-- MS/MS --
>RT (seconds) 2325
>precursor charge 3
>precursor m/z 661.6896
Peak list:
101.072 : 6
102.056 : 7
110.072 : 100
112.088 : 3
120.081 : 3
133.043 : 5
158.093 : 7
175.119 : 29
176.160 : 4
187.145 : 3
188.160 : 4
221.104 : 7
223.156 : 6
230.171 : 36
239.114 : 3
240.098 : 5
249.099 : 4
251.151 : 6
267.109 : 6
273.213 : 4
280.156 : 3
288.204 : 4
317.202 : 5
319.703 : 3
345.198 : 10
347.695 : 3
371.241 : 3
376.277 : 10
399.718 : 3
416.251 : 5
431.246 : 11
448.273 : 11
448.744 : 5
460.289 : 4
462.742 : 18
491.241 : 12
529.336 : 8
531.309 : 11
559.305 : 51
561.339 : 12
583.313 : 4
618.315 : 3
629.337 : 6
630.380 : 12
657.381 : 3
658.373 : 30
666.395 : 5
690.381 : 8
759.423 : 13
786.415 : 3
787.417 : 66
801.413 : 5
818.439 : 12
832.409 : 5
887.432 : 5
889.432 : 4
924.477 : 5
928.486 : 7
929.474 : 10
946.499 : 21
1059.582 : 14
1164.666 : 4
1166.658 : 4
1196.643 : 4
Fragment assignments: y1 +R 175.12, y2 +L 288.20, y4 +AT 460.29, y5 +T 561.34, y6 +E 690.38, y7 +Q 818.44, y8 +Q 946.50, y9 +L 1059.58, y10 +H 1196.64, b1 +(tmt)-S 317.20, b2 +N 431.25, b3 +Q 559.31, b4 +V 658.37, b5 +E 787.42, b6 +H 924.48, b6²⁺ 462.74, b8²⁺ +LQ 583.31, y1-NH3 158.09, y3-H2O 371.24, y7-NH3 801.41, y8-H2O 928.49, y8-NH3 929.47, a3 531.31, a4 630.38, a5 759.42, internal HL-CO 223.16, internal EH-CO 239.11, internal EH-H2O 249.10, internal HL 251.15, internal EH 267.11, imm Q 101.07, imm E 102.06, imm H 110.07, imm R-NH3 112.09, cleaved tag 230.17
Peptide call: (tmt)-SNQVEHLQQETATLR
Reliability: 99%
Other contenders: none found
Theoretical neutral mass: 1982.0384 Da | Explained intensity: 78% | Backbone bonds with an ion: 13 of 14 | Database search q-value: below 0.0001 | Measured neutral mass: 1982.047 Da

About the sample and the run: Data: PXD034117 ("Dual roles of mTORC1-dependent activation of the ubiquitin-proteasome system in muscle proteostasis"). This sample is of Mus musculus origin. Recorded for this sample: material: skeletal muscle. Digestion protease: trypsin. Instrument used: Q Exactive HF.